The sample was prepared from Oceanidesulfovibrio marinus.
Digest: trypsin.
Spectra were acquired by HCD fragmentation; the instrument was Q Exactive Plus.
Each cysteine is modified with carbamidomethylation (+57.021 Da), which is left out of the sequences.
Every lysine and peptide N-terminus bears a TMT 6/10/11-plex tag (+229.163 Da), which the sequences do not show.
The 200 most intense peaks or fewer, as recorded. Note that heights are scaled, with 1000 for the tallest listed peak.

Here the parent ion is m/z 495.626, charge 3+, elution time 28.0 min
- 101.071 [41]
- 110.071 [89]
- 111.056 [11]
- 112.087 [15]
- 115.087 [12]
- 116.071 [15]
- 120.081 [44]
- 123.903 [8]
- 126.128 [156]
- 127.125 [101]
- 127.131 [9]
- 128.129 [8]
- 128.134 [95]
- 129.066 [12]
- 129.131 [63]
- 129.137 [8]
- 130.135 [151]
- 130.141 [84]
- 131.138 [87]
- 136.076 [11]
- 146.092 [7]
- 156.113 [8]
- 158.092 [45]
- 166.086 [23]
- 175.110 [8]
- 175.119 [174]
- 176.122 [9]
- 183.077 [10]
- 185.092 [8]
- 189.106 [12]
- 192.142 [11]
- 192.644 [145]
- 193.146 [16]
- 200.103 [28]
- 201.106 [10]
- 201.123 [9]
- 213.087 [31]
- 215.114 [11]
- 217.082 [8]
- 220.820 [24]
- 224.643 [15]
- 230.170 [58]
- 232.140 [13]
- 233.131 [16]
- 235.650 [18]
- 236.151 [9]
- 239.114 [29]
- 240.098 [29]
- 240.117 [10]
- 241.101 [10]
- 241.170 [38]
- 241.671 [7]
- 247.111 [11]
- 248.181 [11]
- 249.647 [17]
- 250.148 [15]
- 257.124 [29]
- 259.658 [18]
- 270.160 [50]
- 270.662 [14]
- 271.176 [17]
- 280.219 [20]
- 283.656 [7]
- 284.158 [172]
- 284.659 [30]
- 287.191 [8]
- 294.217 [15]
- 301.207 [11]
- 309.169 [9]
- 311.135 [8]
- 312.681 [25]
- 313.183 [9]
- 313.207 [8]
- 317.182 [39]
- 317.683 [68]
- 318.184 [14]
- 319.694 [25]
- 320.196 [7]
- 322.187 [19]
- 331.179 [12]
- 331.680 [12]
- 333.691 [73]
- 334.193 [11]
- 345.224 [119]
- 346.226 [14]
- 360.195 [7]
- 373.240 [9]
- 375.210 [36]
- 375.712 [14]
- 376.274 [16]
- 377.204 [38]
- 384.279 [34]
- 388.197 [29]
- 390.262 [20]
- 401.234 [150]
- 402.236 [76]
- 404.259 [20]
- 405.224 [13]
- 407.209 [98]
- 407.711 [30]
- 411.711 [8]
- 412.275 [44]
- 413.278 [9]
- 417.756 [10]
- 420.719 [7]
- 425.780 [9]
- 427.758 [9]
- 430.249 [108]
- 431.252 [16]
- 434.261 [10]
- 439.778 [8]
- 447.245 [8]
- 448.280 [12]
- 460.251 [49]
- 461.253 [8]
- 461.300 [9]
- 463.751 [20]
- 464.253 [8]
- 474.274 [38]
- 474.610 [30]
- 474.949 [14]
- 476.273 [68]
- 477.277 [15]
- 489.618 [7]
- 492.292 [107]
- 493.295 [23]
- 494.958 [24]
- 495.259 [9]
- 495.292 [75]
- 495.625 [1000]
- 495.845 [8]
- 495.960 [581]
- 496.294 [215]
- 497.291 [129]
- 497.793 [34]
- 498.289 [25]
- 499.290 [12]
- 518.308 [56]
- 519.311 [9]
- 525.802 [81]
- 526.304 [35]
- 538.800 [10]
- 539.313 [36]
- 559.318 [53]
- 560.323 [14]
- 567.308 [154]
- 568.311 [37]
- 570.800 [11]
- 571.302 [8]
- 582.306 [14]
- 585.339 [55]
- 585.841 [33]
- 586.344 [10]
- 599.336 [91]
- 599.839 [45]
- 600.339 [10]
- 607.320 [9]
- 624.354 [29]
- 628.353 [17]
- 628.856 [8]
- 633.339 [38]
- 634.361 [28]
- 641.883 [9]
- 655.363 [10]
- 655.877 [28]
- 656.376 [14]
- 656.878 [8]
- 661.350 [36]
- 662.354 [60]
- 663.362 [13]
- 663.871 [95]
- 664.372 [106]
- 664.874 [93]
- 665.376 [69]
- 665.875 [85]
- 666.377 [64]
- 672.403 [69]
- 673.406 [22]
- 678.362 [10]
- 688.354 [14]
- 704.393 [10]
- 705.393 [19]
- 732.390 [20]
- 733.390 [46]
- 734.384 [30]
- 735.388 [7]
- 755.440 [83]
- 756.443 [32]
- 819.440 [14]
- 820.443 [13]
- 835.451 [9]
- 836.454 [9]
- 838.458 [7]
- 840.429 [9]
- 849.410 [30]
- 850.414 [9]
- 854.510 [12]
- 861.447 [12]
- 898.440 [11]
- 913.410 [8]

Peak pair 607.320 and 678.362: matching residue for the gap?
Delta = 71.042; match: alanine (A) (residue mass 71.037).

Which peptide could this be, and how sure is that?
KGYADGFLR
Probability correct: 98%

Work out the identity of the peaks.
| m/z | ion |
|---|---|
| 175.119 | y1 |
| 492.292 | y4 |
| 607.320 | y5 |
| 678.362 | y6 |
| 898.440 | y8 |
| 294.217 | b1^2 |
| 404.259 | b3^2 |
| 439.778 | b4^2 |
| 525.802 | b6^2 |
| 599.336 | b7^2 |
| 655.877 | b8^2 |
| 158.092 | y1-17 |
| 271.176 | y2-17 |
| 489.618 | parent-18^3 |
| 495.625 | parent^3 |
| 112.087 | Imm-R-17 |
| 120.081 | Imm-F |
| 136.076 | Imm-Y |
| 230.170 | intact tag |
| 126.128 | tag reporter |
| 127.125 | tag reporter |
| 127.131 | tag reporter |
| 128.129 | tag reporter |
| 128.134 | tag reporter |
| 129.131 | tag reporter |
| 129.137 | tag reporter |
| 130.135 | tag reporter |
| 130.141 | tag reporter |
| 131.138 | tag reporter |
| 176.122 | y1+i |
| 493.295 | y4+i |
| 495.960 | parent^3+i |
| 496.294 | parent^3+2i |
| 526.304 | b6^2+i |
| 599.839 | b7^2+i |
| 600.339 | b7^2+2i |
| 656.376 | b8^2+i |
| 656.878 | b8^2+2i |

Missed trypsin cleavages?
Missed cleavage count: 1; located after K1.

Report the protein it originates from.
Fumarate hydratase (DQK91_19500, A0A6M4XCU9), residues 98 to 106 (not unique: other genes encoding it, 1).

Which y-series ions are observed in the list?
y1, y4, y5, y6 and y8.